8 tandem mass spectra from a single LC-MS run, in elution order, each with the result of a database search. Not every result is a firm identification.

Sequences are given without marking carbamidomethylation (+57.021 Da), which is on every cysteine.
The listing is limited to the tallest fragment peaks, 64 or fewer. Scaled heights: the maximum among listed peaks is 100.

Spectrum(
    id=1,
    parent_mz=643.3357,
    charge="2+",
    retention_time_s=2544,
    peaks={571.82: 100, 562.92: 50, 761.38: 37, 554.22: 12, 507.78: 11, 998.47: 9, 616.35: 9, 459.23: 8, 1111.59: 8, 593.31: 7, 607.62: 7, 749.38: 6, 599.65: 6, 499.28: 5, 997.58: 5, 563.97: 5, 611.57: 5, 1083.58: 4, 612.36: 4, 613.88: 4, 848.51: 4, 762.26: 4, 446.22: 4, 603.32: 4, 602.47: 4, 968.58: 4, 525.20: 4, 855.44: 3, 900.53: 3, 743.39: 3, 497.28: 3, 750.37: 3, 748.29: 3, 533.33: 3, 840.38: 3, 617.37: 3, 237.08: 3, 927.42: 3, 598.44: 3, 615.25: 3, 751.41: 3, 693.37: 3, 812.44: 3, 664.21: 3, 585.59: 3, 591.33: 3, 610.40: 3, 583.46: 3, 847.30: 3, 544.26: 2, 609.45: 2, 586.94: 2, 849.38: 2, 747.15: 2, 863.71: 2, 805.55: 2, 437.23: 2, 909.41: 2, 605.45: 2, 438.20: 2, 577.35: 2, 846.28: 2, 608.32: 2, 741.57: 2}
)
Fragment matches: 446.22 y(4); 593.31 y(5) +F; 761.38 y(7) +PA; 459.23 y(8)^2+ +R; 507.78 y(9)^2+ +P; 571.82 y(10)^2+ +Q; 525.20 b(4); 693.37 b(6) +PA; 840.38 b(7) +F; 927.42 b(8) +S; 998.47 b(9) +A; 1111.59 b(10) +I; 743.39 y(7)-H2O; 900.53 y(8)-NH3; 997.58 y(9)-NH3; 562.92 y(10)-H2O^2+; 909.41 b(8)-H2O; 497.28 a(4); 762.26 y(7) M+1
Leading candidate: [Formyl]-DQPRPAFSAIR - strong

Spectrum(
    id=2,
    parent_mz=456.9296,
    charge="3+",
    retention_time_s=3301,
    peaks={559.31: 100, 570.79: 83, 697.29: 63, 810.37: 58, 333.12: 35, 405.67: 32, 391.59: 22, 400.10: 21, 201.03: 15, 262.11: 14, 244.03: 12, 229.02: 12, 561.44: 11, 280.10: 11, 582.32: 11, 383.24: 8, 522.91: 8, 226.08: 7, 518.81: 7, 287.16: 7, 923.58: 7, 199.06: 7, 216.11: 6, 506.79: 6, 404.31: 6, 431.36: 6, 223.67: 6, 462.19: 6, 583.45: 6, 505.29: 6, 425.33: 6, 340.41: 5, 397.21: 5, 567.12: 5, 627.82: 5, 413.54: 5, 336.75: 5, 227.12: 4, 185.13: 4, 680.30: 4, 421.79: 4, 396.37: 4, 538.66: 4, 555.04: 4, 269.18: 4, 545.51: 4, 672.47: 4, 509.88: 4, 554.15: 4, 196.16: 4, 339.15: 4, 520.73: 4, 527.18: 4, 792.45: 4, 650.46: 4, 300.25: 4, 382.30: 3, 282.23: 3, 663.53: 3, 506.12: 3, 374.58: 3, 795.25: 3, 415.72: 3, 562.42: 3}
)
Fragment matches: 262.11 y(2) +S[Formyl]K; 333.12 y(3) +A; 559.31 y(5) +LL; 280.10 y(5)^2+; 672.47 y(6) +L; 336.75 y(6)^2+; 506.79 y(9)^2+ +PEN; 570.79 y(10)^2+ +K; 229.02 b(2) +DL; 697.29 b(6); 810.37 b(7) +L; 405.67 b(7)^2+; 923.58 b(8) +L; 462.19 b(8)^2+; 518.81 b(9)^2+ +L; 244.03 y(2)-H2O; 339.15 b(3)-H2O; 201.03 a(2)
Leading candidate: DLKPENLLLAS[Formyl]K - strong

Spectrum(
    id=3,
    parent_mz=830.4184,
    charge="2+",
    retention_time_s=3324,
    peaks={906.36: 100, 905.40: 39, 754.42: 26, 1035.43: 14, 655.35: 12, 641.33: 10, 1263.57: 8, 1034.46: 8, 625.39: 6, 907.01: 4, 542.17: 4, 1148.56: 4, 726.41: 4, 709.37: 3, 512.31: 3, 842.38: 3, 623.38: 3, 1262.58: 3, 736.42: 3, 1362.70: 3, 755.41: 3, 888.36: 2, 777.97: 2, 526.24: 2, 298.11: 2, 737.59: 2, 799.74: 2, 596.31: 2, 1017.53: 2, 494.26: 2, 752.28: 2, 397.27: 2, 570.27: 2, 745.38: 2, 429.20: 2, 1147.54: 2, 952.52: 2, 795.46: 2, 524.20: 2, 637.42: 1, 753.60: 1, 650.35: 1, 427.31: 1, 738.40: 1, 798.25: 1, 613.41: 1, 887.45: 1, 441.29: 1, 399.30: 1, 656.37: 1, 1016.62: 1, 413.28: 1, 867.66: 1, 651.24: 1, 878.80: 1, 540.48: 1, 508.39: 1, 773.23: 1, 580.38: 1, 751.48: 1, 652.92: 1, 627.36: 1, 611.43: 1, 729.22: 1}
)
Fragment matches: 906.36 y(8); 1035.43 y(9) +E; 1148.56 y(10) +L; 1263.57 y(11) +D; 1362.70 y(12) +V; 298.11 b(3) +AIL; 512.31 b(5) +VD; 625.39 b(6) +L; 754.42 b(7) +E; 888.36 y(8)-H2O; 623.38 y(11)-H2O^2+; 736.42 b(7)-H2O; 726.41 a(7); 755.41 b(7) M+1
Leading candidate: AILVDLEPGTM[Oxidation]DS[Formyl]VR - weak; else AILVDLEPGT[Formyl]M[Oxidation]DSVR - weak

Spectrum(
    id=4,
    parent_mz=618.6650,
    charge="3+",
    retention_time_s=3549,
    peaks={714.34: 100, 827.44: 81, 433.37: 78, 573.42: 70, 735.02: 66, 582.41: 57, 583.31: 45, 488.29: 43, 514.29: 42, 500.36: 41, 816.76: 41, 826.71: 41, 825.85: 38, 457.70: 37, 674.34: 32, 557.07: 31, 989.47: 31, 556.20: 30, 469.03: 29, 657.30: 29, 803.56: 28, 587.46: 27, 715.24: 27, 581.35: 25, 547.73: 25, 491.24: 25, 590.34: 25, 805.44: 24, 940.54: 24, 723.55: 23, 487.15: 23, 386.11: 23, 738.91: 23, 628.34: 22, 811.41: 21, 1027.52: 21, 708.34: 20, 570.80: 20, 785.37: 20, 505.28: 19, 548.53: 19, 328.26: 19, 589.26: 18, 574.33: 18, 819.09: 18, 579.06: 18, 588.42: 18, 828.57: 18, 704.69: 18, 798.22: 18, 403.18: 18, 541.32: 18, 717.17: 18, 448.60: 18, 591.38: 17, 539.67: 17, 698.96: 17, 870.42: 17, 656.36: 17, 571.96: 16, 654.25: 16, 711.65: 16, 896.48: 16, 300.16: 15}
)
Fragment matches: 403.18 y(3) +LDR; 714.34 y(6) +DPV; 827.44 y(7) +I; 940.54 y(8) +I; 735.02 y(13)^2+; 816.76 y(14)^2+ +Y; 386.11 b(3) +[Formyl]-GHY; 487.15 b(4) +T; 657.30 b(6) +IG; 785.37 b(7) +K; 457.70 b(8)^2+ +E; 1027.52 b(9) +I; 514.29 b(9)^2+; 570.80 b(10)^2+ +I; 581.35 y(5)-H2O; 628.34 b(11)^2+ or y(11)^2+; 715.24 y(6) M+1; 828.57 y(7) M+1
Leading candidate: [Formyl]-GHYTIGKEIIDPVLDR - strong

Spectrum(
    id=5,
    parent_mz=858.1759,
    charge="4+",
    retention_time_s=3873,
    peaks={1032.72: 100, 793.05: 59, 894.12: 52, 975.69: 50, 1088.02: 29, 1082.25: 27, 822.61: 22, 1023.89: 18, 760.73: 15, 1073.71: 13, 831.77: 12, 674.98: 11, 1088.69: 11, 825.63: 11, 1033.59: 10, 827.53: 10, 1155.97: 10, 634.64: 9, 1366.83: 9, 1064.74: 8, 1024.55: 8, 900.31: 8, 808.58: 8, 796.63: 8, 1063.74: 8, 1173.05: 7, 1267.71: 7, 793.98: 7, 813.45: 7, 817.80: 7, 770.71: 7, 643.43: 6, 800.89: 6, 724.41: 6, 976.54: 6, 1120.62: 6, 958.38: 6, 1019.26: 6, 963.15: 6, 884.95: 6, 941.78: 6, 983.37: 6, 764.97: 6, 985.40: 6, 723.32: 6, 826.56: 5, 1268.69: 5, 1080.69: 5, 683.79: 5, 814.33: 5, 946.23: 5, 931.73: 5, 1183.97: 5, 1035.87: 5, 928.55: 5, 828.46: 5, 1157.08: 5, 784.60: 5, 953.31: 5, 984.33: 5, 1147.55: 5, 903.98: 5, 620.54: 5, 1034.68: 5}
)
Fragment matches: 760.73 y(7); 793.05 y(15)^2+; 894.12 y(17)^2+ +SD; 975.69 y(18)^2+ +Y; 1032.72 y(19)^2+ +N; 1082.25 y(20)^2+ +V; 1155.97 y(21)^2+ +F; 643.43 b(6); 1063.74 b(10); 1120.62 b(11) +G; 1267.71 b(12) +F; 634.64 b(12)^2+; 1366.83 b(13) +V; 822.61 b(15)^2+ +NY; 1023.89 y(19)-H2O^2+; 825.63 b(8)-H2O; 1268.69 b(12) M+1
Leading candidate: DKITGQSLGYGFVNYSDPNDADKAINTLN[Deamidated]GLK - moderate; else DKITGQSLGYGFVNYSDPNDADKAIN[Deamidated]TLNGLK - very weak

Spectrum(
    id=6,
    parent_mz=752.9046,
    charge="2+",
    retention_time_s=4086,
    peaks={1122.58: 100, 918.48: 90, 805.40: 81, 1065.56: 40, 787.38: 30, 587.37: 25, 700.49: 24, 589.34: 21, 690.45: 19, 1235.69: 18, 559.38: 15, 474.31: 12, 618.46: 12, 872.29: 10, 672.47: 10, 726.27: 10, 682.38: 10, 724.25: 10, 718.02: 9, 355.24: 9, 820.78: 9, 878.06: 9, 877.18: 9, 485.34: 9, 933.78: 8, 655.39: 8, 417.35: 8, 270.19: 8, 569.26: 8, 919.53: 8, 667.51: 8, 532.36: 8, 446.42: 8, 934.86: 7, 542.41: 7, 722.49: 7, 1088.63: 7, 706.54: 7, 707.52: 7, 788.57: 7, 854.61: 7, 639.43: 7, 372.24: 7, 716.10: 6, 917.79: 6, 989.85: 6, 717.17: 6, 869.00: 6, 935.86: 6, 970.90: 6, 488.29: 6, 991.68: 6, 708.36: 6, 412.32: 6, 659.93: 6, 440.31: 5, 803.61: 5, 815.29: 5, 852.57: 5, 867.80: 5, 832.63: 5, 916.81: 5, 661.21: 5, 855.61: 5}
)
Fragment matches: 417.35 y(4); 532.36 y(5) +D; 589.34 y(6) +G; 690.45 y(7) +T; 805.40 y(8) +S[Formyl]; 918.48 y(9) +L; 1065.56 y(10) +F; 1122.58 y(11) +G; 1235.69 y(12) +L; 618.46 y(12)^2+; 270.19 b(3) +LGV; 440.31 b(5) +LG; 587.37 b(6) +F; 700.49 b(7) +L; 1088.63 b(11); 682.38 b(7)-H2O; 355.24 a(4); 412.32 a(5); 559.38 a(6); 919.53 y(9) M+1
Leading candidate: LGVLGFLS[Formyl]TGDQAAK - strong

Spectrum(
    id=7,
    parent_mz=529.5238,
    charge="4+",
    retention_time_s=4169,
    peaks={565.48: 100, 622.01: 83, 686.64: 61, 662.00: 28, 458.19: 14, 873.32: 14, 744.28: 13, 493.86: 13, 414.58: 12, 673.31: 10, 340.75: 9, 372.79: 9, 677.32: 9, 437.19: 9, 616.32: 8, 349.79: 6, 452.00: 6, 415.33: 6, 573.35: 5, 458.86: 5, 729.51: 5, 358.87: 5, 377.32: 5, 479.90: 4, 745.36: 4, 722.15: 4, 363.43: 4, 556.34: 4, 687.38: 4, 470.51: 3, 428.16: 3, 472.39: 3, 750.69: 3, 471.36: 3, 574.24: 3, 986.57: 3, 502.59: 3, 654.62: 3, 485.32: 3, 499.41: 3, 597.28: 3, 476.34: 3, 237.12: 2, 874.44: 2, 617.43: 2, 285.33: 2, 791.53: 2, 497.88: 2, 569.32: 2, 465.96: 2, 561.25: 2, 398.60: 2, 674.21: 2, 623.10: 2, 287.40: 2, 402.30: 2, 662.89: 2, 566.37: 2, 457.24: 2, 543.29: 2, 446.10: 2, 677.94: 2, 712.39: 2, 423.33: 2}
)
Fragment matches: 402.30 y(3) +VRK; 729.51 y(6) +LDV; 565.48 y(10)^2+; 622.01 y(11)^2+ +L; 686.64 y(12)^2+ +E; 673.31 b(6); 744.28 b(7) +A; 372.79 b(7)^2+; 873.32 b(8) +E; 437.19 b(8)^2+; 986.57 b(9) +L; 493.86 b(9)^2+; 458.19 y(12)^3+ or y(8)^2+; 677.32 y(18)^3+ or y(12)-H2O^2+; 674.21 b(6) M+1; 745.36 b(7) M+1; 874.44 b(8) M+1
Leading candidate: [Formyl]-GHYTEGAELVDSVLDVVRK - moderate; else GHYT[Formyl]EGAELVDSVLDVVRK - very weak

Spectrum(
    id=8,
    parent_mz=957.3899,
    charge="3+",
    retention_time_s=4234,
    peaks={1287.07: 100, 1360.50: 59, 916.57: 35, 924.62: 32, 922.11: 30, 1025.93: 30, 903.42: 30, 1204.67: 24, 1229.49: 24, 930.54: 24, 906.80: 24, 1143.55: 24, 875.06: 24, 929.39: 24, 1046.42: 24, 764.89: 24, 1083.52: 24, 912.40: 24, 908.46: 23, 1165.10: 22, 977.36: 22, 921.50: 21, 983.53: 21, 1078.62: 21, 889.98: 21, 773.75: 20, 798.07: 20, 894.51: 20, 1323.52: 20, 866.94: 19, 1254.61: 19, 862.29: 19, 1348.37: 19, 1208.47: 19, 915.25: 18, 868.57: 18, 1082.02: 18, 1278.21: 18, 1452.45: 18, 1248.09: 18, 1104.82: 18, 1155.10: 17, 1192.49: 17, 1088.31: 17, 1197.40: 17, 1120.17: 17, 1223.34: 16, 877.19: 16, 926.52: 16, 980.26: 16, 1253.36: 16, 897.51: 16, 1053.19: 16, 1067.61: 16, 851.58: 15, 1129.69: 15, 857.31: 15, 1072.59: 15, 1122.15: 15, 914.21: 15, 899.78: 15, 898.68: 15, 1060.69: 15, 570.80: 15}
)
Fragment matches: 1046.42 y(8); 1323.52 y(11) +GGY; 1452.45 y(12) +E; 862.29 b(8); 977.36 b(9) +D; 570.80 b(10)^2+ +Y; 1197.40 b(11) +G; 1254.61 b(12) +G; 773.75 b(14)^2+ +YE; 912.40 b(17)^2+ +GGY; 1025.93 b(19)^2+ +VQ; 1083.52 b(20)^2+ +D; 1165.10 b(21)^2+ +Y; 1229.49 b(22)^2+ +E; 1287.07 b(23)^2+ +D; 1360.50 b(24)^2+ +F; 1192.49 y(9)-NH3; 903.42 b(17)-H2O^2+
Leading candidate: ATM[Oxidation]KDDLADYGGYEGGYVQDYEDFM at M+1 - very strong

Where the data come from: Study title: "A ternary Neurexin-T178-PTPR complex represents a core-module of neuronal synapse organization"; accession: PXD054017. Species in the dataset: Mus musculus and Rattus norvegicus. Sample conditions: material: brain membrane fraction; treatment: affinity purification with anti-GBRG2; method: Orbitrap Elite, CID top10. The protease here was trypsin. Fragment m/z values are accurate only to about 0.5.